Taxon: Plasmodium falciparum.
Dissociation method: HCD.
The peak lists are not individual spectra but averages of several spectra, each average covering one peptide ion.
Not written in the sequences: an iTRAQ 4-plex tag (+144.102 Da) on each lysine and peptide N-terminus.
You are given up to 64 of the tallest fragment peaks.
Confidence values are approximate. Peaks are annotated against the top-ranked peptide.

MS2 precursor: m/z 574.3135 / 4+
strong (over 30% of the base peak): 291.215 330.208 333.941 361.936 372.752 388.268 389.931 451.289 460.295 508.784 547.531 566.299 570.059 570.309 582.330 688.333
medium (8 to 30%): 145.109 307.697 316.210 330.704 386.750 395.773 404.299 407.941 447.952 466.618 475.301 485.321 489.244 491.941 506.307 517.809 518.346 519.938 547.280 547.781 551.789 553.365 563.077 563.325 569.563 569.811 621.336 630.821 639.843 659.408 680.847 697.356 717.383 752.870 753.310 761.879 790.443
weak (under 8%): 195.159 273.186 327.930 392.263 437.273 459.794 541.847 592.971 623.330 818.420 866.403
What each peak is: 291.215: y1 +K, 404.299: y2 +I, 518.346: y3 +N, 395.773: y4++ +K, 460.295: y5++ +E, 517.809: y6++ +D, 582.330: y7++ +E, 639.843: y8++ +D, 697.356: y9++ +D, 761.879: y10++ +E, 818.420: y11++ +I, 273.186: b2++ +KQ, 659.408: b3 +N, 330.208: b3++, 386.750: b4++ +I, 508.784: b6++ +ED, 566.299: b7++ +D, 630.821: b8++ +E, 688.333: b9++ +D, 592.971: b11+++ +EK, 569.811: p-H2O++++, 570.059: p-NH3++++, 145.109: intact tag, 330.704: b3++ isotope, 570.309: p-NH3++++ isotope
Best candidate: KQNIEDDEDEKNIK, 99%
Formula: C86[13C]12H164N24[15N]4O34
Share of listed intensity explained: 50%
Bonds covered: 12 of 13